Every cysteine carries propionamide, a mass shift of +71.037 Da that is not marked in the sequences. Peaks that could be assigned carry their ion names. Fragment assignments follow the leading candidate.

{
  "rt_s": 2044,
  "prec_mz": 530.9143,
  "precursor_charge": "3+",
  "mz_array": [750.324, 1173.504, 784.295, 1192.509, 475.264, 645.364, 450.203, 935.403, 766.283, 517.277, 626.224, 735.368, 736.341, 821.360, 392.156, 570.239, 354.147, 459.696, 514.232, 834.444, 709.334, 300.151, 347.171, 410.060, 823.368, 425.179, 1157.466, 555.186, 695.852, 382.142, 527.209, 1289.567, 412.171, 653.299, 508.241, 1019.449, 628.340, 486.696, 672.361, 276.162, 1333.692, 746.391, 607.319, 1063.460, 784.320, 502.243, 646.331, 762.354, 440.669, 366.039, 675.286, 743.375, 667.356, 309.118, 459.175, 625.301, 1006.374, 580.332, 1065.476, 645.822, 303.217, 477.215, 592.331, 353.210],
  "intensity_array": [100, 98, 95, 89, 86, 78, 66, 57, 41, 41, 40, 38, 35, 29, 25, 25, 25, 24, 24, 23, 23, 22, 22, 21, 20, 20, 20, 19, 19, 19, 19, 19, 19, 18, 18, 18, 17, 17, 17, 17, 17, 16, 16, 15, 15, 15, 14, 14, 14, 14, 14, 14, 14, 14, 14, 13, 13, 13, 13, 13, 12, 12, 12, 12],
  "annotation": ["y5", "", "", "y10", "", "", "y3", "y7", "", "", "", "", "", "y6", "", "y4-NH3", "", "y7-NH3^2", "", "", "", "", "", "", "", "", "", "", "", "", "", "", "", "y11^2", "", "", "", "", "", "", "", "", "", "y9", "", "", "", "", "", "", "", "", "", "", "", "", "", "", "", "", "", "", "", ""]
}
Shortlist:
1) GDLLEGANAYHCEK (prob. 99%)
Modifications: only the fixed ones
Error: +4.2 ppm
Matched intensity: 24%
Backbone bonds with an ion: 7 of 13
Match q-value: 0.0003
Precursor neutral mass: 1589.721 Da
Residues the ladder does not order: G1-L3, G6-A7, Y10-H11, C12-K14

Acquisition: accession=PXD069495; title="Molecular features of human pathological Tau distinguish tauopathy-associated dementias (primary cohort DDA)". This one is from Homo sapiens. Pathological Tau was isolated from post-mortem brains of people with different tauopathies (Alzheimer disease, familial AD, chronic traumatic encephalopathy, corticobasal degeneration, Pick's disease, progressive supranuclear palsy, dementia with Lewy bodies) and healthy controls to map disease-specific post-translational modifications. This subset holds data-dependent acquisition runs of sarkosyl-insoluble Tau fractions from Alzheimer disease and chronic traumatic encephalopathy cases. Experimental condition: material: cerebral cortex; clinical group: chronic traumatic encephalopathy; extract: sarkosyl-insoluble fraction. The peptides result from digestion with trypsin. Instrument | timsTOF Pro.